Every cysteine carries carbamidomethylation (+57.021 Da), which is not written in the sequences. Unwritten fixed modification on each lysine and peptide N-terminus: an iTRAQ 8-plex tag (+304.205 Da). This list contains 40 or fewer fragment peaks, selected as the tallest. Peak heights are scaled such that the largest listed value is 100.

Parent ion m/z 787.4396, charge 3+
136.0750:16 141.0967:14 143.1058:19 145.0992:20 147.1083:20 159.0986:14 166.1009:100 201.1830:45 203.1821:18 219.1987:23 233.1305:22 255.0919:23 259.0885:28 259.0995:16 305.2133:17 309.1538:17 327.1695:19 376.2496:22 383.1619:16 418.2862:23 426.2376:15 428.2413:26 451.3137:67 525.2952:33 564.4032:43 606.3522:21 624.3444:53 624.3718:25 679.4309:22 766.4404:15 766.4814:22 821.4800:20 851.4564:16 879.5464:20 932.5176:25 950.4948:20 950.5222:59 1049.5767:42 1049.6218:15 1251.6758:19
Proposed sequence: AFTPTQVMAMVLSN(+0.98)LK (99%)
Explained intensity: 40%
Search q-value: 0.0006
Taxon: Arachis hypogaea
Observed mass: 2359.297 Da
Annotation: 305.2133 tag ion, 309.1538 int. PTQ-H2O, 327.1695 int. PTQ, 376.2496 b1, 426.2376 int. PTQV, 451.3137 y1, 564.4032 y2, 606.3522 b3-H2O, 624.3718 b3, 679.4309 y3, 879.5464 y5, 932.5176 b6-H2O, 950.5222 b6, 1049.5767 b7, 1251.6758 b9

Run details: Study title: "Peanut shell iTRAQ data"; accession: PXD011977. Sampled organism(s): Arachis hypogaea. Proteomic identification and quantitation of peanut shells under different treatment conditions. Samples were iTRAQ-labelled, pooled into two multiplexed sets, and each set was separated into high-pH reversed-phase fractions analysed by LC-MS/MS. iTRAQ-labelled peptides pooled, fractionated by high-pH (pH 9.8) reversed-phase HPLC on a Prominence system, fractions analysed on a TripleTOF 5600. Sample details: run type: fraction series; material: shell; extract: high-pH reversed-phase peptide fraction; itraq channels: mixed treatment conditions. Proteolytic enzyme: trypsin. Mass spectrometer used: TripleTOF 5600.